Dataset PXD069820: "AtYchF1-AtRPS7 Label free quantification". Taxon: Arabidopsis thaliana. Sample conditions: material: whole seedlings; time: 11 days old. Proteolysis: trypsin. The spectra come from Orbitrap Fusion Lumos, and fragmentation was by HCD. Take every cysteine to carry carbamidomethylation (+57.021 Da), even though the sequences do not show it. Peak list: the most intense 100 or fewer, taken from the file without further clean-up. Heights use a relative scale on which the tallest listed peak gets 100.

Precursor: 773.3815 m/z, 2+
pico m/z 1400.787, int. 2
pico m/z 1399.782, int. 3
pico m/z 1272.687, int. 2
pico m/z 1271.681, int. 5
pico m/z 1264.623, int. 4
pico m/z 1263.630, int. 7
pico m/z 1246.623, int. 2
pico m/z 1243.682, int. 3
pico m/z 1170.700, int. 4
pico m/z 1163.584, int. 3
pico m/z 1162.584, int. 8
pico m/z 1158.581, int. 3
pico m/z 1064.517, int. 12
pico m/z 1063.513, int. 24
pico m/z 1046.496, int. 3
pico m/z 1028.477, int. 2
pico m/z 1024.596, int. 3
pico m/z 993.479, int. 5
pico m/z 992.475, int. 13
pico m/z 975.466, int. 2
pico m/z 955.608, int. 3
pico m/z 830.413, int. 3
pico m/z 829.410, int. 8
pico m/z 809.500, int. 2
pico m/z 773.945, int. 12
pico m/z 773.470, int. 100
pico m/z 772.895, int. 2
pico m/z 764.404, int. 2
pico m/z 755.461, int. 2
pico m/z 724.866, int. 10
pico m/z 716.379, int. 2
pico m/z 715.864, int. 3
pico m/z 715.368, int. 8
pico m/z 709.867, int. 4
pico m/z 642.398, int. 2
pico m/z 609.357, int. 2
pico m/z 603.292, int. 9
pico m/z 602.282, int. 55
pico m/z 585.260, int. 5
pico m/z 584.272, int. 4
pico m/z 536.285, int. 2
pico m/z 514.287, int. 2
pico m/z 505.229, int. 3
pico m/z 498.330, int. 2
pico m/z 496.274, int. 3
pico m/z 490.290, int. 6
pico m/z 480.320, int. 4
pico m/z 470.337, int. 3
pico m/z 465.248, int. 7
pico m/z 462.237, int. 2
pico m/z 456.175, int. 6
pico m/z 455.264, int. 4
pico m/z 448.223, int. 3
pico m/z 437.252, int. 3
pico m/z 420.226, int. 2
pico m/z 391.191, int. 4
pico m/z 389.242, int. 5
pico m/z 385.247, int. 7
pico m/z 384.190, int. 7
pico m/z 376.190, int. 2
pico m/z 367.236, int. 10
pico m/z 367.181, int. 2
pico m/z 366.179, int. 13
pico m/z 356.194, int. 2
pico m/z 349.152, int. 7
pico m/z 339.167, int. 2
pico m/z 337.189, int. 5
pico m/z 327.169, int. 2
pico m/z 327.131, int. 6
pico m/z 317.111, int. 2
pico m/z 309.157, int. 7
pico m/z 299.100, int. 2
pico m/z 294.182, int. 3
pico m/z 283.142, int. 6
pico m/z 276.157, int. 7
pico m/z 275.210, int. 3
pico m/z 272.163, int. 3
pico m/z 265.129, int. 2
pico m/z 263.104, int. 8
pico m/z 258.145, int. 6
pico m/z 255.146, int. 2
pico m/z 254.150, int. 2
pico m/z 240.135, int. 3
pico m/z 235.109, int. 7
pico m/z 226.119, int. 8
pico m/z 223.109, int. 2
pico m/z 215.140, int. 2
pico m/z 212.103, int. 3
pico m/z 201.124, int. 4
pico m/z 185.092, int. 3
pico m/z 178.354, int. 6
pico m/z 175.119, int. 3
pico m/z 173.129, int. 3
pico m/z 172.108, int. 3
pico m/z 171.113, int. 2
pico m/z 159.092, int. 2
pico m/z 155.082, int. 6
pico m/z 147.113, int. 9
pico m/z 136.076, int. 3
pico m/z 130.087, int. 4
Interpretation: GPQTVAYNLPNDEK - confident, 99%
Mods: none
Chemical formula: C67H104N18O24
Explained intensity: 51%
Cleavages seen: 11 of 13
Order taken from the database: G1-P2, N11-D12
Marked peaks: 130.087 -> y1-NH3; 136.076 -> Imm-Y; 147.113 -> y1; 155.082 -> b2; 171.113 -> internal VA; 173.129 -> internal TV-CO; 201.124 -> internal TV; 212.103 -> internal PN; 226.119 -> internal PQ; 235.109 -> internal AY; 254.150 -> internal TVA-H2O; 255.146 -> a3; 258.145 -> y2-H2O; 265.129 -> b3-H2O; 272.163 -> internal TVA; 276.157 -> y2; 283.142 -> b3; 309.157 -> internal PQT-H2O; 327.131 -> internal PND; 327.169 -> internal PQT; 349.152 -> internal AYN; 356.194 -> a4; 366.179 -> b4-H2O; 367.181 -> b4-H2O M+1; 384.190 -> b4; 448.223 -> internal VAYN; 456.175 -> internal PNDE; 462.237 -> internal AYNL; 465.248 -> b5-H2O; 505.229 -> y4; 536.285 -> b6-H2O; 584.272 -> y5-H2O; 585.260 -> y5-NH3; 602.282 -> y5; 715.368 -> y6; 829.410 -> y7; 830.413 -> y7 M+1; 992.475 -> y8; 993.479 -> y8 M+1; 1046.496 -> y9-NH3; 1063.513 -> y9; 1064.517 -> y9 M+1; 1162.584 -> y10; 1163.584 -> y10 M+1; 1263.630 -> y11; 1264.623 -> y11 M+1